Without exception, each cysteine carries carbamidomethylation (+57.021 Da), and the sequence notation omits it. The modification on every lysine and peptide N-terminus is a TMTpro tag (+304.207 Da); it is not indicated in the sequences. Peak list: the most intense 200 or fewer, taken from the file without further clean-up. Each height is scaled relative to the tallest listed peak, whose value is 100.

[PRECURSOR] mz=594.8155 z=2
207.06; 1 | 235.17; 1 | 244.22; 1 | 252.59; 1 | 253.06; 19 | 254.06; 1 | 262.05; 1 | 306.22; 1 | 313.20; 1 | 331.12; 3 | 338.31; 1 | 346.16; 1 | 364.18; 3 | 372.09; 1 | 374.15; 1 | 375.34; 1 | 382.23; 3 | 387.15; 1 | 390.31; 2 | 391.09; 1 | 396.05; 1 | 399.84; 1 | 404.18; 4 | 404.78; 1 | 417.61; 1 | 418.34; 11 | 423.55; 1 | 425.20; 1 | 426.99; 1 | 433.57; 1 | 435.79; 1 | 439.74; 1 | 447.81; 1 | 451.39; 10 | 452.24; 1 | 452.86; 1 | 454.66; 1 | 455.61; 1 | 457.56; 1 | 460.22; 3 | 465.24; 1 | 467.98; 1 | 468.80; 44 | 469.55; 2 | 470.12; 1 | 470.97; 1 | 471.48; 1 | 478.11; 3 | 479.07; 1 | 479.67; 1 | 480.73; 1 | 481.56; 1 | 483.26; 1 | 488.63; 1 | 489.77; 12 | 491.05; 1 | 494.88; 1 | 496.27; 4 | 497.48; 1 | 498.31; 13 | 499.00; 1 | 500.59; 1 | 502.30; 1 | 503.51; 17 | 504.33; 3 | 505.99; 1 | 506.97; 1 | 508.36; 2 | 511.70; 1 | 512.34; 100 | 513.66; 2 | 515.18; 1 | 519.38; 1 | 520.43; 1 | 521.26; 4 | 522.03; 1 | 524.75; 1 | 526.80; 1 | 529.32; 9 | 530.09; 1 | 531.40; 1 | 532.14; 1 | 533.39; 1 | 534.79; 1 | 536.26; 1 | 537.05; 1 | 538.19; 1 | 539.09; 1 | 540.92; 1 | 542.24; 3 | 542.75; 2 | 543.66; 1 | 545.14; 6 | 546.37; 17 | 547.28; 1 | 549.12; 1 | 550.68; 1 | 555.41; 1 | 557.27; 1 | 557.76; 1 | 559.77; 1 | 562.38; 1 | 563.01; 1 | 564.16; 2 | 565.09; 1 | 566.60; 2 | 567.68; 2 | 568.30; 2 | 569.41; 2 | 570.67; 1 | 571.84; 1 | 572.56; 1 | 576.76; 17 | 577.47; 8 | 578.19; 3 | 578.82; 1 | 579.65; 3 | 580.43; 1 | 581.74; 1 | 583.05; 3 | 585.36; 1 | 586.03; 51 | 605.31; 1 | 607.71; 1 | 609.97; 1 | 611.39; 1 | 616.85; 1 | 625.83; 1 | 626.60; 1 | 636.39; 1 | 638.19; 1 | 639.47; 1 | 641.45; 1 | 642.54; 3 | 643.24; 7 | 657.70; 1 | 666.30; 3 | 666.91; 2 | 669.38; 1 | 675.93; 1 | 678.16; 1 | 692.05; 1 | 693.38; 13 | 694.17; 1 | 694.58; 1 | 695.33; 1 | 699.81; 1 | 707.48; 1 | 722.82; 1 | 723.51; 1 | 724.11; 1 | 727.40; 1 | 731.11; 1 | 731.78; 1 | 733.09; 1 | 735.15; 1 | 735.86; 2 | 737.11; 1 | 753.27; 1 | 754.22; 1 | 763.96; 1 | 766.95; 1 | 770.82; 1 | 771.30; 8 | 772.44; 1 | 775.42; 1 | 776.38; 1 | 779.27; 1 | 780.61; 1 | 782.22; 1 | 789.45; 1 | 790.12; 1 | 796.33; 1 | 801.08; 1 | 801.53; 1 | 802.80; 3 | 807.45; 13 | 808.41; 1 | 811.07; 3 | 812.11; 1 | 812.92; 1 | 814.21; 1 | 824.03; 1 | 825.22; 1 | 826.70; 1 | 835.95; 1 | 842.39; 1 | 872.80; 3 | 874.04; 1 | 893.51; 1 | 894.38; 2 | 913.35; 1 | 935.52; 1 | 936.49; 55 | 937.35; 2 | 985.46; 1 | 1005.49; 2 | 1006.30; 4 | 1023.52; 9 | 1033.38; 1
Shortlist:
1) IQFNESF (prob. 99%)
Mods: only the fixed ones
Formula: C49[13C]7H82N10[15N]2O16
Theoretical neutral mass: 1187.6147 Da
Matched intensity: 36%
Cleavages seen: 6 of 6
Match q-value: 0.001
Taxon: Mus musculus
Order not shown by the fragments: none
Fragment annotation: y2 at 253.06 | y3-H2O at 364.18 | y3 at 382.23 | b1 at 418.34 | y4-H2O at 478.11 | y4-H2O iso1 at 479.07 | y4 at 496.27 | b2-NH3 at 529.32 | b2 at 546.37 | b2 iso1 at 547.28 | precursor-H2O(2+) at 586.03 | y5 at 643.24 | b3 at 693.38 | y6 at 771.30 | y6 iso1 at 772.44 | b4 at 807.45 | b4 iso1 at 808.41 | b5 at 936.49 | b5 iso1 at 937.35 | b6-H2O at 1005.49 | b6 at 1023.52

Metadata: Sampled organism(s): Mus musculus. Sample details: material: retina; mixed conditions: nine mouse strains at 4, 12 and 18 months, both sexes, plus pooled carrier channel. Proteins were proteolysed with trypsin. The peptide ions were fragmented by CID; the mass spectrometer was Orbitrap Eclipse. Fragment m/z values are accurate only to about 0.5.